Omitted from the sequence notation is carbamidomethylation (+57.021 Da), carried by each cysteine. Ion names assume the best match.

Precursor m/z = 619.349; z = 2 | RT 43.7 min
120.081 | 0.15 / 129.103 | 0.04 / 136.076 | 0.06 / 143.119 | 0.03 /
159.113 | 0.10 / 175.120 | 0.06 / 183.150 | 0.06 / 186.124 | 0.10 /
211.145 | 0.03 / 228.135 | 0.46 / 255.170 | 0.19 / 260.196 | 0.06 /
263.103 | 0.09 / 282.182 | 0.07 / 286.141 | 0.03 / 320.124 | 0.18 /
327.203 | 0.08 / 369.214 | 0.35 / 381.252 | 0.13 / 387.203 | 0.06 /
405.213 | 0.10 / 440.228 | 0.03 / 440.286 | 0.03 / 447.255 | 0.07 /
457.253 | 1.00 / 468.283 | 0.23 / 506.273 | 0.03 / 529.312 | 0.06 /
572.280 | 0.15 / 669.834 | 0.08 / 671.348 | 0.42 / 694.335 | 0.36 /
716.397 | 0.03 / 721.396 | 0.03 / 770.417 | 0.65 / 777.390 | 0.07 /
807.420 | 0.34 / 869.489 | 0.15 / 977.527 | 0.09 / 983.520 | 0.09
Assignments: 175.120 = y1 +R, 457.253 = y4 +PQG, 572.280 = y5 +D, 671.348 = y6 +V, 770.417 = y7 +V, 869.489 = y8 +V, 983.520 = y9 +N, 255.170 = b2 +[+42.0106]-VL, 369.214 = b3 +N, 468.283 = b4 +V, 440.228 = y4-NH3, 440.286 = a4, 228.135 = int(LN), 327.203 = int(LNV)
Assignment: [+42.0106]-VLNVVVDPQGR 99%
Modified residues: acetylation on the N-terminus
Chemical formula: C54H92N16O17
Monoisotopic mass: 1236.6826 Da
Share of listed intensity explained: 61%
Bond coverage: 7 of 10
From protein: Receptor-type tyrosine-protein phosphatase R (PTPRR, Q15256)
Residues: 298-308
Species: Homo sapiens
Observed mass: 1236.683 Da

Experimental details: The sample originates from Homo sapiens. Cleaved with trypsin. The spectra were recorded with HCD fragmentation.